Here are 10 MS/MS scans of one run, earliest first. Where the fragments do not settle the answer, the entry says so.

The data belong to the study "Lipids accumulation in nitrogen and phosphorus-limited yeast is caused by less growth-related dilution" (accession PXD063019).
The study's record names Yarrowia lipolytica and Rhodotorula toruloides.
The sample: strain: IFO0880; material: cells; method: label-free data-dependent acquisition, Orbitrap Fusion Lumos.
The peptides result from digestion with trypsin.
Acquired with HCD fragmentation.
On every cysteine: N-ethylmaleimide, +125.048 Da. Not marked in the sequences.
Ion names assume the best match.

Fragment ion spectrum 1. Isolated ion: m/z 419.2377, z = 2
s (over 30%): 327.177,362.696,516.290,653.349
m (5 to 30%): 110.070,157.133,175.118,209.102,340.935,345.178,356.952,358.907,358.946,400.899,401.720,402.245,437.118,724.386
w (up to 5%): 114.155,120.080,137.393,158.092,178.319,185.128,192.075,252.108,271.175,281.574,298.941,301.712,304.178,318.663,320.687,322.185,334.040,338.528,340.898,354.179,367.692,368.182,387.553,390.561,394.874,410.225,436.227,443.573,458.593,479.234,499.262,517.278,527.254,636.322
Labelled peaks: -
What it could be: no reliable match
Neutral mass: 836.461 Da

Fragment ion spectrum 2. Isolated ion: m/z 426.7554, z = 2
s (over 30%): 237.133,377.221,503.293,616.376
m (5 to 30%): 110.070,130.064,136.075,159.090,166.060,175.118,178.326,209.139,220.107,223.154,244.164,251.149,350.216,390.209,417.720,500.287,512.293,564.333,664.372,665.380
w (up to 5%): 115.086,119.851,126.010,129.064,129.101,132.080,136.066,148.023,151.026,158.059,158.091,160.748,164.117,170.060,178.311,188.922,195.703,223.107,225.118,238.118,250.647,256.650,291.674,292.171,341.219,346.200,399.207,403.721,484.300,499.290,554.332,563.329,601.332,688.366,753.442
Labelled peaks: {"175.118": "y(1)", "390.209": "y(3)", "503.293": "y(4)", "616.376": "y(5)", "753.442": "y(6)", "377.221": "y(6)++", "237.133": "b(2)", "350.216": "b(3)", "158.091": "y(1)-NH3", "223.154": "b(4)-H2O++", "209.139": "a(2)", "251.149": "internal HL", "110.070": "immonium H"}
What it could be:
1. VHLIQSR | 0.75
Neutral mass: 851.496 Da

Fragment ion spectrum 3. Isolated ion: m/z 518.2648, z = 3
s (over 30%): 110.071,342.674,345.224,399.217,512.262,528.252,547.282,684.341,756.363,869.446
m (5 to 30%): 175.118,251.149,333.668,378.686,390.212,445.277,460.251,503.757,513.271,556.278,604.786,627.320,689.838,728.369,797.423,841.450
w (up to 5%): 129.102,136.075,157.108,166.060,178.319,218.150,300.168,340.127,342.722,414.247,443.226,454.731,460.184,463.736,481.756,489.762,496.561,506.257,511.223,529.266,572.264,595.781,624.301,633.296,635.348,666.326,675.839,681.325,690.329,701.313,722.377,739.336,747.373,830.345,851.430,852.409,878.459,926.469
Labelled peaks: -
What it could be: no peptide assigned
Neutral mass: 1551.773 Da

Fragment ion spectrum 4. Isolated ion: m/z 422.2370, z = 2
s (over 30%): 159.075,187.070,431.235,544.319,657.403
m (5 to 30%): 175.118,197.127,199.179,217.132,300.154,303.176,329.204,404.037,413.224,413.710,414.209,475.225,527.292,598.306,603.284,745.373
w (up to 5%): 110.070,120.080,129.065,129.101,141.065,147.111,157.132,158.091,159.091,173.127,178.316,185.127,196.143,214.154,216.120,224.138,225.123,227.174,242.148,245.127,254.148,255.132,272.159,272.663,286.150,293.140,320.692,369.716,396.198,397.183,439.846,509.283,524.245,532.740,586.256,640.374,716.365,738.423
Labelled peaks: {"175.118": "y(1)", "303.176": "y(2)", "431.235": "y(3)", "544.319": "y(4)", "272.663": "y(4)++", "657.403": "y(5)", "329.204": "y(5)++", "187.070": "b(2)", "300.154": "b(3)", "158.091": "y(1)-NH3", "286.150": "y(2)-NH3", "413.224": "y(3)-H2O", "414.209": "y(3)-NH3", "527.292": "y(4)-NH3", "640.374": "y(5)-NH3", "320.692": "y(5)-NH3++", "159.075": "a(2)", "272.159": "a(3)", "157.132": "internal AL-CO", "185.127": "internal AL", "199.179": "internal LL-CO", "214.154": "internal LQ-CO", "227.174": "internal LL", "242.148": "internal LQ"}
What it could be:
1. DALLQQR | 0.80
Neutral mass: 842.459 Da

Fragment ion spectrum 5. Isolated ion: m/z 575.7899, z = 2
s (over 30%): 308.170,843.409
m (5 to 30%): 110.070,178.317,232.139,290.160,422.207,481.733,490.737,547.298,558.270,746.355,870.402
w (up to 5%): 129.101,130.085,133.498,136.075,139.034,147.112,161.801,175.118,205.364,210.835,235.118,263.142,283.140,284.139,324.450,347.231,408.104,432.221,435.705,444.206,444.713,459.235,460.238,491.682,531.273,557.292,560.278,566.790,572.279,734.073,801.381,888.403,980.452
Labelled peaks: {"175.118": "y(1)", "232.139": "y(2)", "432.221": "y(4)", "560.278": "y(5)", "746.355": "y(6)", "843.409": "y(7)", "422.207": "y(7)++", "490.737": "y(8)++", "308.170": "b(3)", "481.733": "y(8)-H2O++", "290.160": "b(3)-H2O", "566.790": "p-H2O++", "235.118": "internal HP", "284.139": "internal PW", "110.070": "immonium H"}
What it could be:
1. GLHPWQAEGR | 0.98
Chemical formula: C51H75N17O14
Theoretical neutral mass: 1149.5679 Da
Intensity explained: 75%
Cleavages seen: 7 of 9
Neutral mass: 1149.565 Da

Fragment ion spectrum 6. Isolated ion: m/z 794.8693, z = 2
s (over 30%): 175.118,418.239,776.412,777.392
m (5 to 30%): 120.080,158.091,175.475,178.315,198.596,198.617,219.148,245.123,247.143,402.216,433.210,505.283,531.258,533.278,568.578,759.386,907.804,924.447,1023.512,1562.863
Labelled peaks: {"175.118": "y(1)", "418.239": "y(4)", "777.392": "y(8)", "924.447": "y(9)", "1023.512": "y(10)", "158.091": "y(1)-NH3", "219.148": "internal VF-CO", "247.143": "internal VF", "120.080": "immonium F"}
What it could be:
1. YGNGSSVFTNSGATAR | 0.90
Chemical formula: C66H101N21O25
Theoretical neutral mass: 1587.7277 Da
Intensity explained: 55%
Cleavages seen: 5 of 15
Neutral mass: 1587.724 Da

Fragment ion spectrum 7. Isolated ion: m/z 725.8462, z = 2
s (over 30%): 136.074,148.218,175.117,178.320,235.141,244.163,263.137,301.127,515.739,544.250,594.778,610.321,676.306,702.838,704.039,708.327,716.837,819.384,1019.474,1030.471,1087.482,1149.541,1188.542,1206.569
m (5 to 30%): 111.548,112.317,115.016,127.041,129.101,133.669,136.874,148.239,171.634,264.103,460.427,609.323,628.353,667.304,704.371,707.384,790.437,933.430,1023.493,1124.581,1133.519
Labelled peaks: {"244.163": "y(2)", "819.384": "y(7)", "933.430": "y(8)", "1030.471": "y(9)", "515.739": "y(9)++", "1087.482": "y(10)", "544.250": "y(10)++", "1188.542": "y(11)", "594.778": "y(11)++", "676.306": "y(12)++", "263.137": "b(2)", "129.101": "y(1)-H2O", "1023.493": "y(10)-CH4SO", "667.304": "y(12)-H2O++", "235.141": "a(2)", "716.837": "p-H2O++", "136.074": "immonium Y"}
What it could be:
1. VYTGPNGEELM[+15.9949]PK | 0.98
Chemical formula: C63H99N15O22S
Theoretical neutral mass: 1449.6810 Da
Intensity explained: 43%
Cleavages seen: 7 of 12
Neutral mass: 1449.678 Da

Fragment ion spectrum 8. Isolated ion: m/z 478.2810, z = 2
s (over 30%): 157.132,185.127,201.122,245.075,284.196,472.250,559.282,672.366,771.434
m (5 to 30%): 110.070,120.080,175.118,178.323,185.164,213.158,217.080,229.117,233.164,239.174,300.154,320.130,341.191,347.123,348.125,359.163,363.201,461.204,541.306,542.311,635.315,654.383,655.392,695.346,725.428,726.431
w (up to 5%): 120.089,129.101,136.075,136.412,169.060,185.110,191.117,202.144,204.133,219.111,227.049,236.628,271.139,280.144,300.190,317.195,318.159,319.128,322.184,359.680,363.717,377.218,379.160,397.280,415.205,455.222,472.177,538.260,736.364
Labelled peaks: {"175.118": "y(1)", "472.250": "y(4)", "236.628": "y(4)++", "559.282": "y(5)", "280.144": "y(5)++", "672.366": "y(6)", "771.434": "y(7)", "185.127": "b(2)", "284.196": "b(3)", "397.280": "b(4)", "455.222": "y(4)-NH3", "271.139": "y(5)-H2O++", "377.218": "y(7)-H2O++", "157.132": "a(2)", "185.164": "internal LV-CO", "201.122": "internal LS", "213.158": "internal LV", "300.190": "internal VLS"}
What it could be:
1. ALVLSPAER | 0.85
Chemical formula: C42H74N12O13
Theoretical neutral mass: 954.5498 Da
Intensity explained: 63%
Cleavages seen: 5 of 8
Neutral mass: 954.547 Da
Likely co-fragmented peptide: DLALSIHGK (2+, m/z 477.27): y(2) 204.133, b(2) 229.117, b(3) 300.154, y(3) 341.191, y(5) 541.306, y(7) 725.428

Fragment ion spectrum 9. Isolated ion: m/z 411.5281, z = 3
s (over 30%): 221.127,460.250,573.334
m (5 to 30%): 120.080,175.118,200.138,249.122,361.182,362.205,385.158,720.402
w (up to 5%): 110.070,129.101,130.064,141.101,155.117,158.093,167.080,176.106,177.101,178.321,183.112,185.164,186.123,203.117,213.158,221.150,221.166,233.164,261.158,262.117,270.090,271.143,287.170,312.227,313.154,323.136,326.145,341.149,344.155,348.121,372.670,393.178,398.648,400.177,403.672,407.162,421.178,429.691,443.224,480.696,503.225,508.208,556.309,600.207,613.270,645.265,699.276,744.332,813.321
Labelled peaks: -
What it could be: unknown
Neutral mass: 1231.562 Da

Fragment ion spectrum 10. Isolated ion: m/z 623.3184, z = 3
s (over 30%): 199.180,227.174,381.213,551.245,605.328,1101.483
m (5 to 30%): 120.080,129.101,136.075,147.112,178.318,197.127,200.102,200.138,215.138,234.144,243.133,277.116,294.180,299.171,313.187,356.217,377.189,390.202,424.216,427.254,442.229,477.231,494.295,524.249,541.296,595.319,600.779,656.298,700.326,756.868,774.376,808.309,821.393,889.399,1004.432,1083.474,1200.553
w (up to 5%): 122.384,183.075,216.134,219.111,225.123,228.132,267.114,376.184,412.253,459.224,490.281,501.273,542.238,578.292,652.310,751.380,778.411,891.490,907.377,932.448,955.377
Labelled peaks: -
What it could be: none found
Neutral mass: 1866.933 Da